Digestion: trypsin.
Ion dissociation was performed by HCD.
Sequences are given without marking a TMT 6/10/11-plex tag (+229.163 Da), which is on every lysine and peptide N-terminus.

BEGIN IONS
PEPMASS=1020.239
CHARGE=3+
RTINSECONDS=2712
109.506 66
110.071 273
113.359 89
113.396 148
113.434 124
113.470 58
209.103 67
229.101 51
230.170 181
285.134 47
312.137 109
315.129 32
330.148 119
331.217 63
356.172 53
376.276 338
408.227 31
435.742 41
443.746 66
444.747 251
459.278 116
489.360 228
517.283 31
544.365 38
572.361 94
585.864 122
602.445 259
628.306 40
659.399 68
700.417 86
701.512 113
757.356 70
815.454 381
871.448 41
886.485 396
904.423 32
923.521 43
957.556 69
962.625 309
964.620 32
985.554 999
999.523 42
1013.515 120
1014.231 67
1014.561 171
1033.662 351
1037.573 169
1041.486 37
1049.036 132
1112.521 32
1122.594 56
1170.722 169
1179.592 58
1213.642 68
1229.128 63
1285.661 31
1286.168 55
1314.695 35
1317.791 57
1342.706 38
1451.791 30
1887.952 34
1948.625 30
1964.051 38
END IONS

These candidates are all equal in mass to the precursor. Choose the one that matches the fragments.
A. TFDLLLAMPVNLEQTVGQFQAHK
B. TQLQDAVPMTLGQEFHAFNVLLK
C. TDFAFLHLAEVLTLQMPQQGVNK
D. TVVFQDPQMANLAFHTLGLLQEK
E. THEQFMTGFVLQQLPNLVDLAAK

Answer B: TQLQDAVPMTLGQEFHAFNVLLK. b and y ion matches: 2 for A, 26 for B, 2 for C, 3 for D and 2 for E.

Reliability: 0.99
Labelled peaks:
mz,ion
110.07,Imm-H
209.10,HA internal
229.10,PM internal
230.17,whole tag
285.13,FH internal
312.14,PMT-18 internal
315.13,QDA internal
330.15,PMT internal
331.22,b1
356.17,FHA internal
376.28,y1
459.28,b2
489.36,y2
544.37,a3
572.36,b3
585.86,y8(2+)
602.45,y3
659.40,y9(2+)
700.42,b4
701.51,y4
815.45,b5
886.49,b6
923.52,y14(2+)
957.56,a7
962.63,y6
985.55,b7
1013.52,b16(2+)
1014.23,parent-18(3+)
1014.56,parent-17(3+)
1033.66,y7
1037.57,y16(2+)
1049.04,b17(2+)
1170.72,y8
1179.59,b19(2+)
1213.64,b9
1229.13,b20(2+)
1285.66,b21(2+)
1286.17,b21(2+) isotope
1314.70,b10
1317.79,y9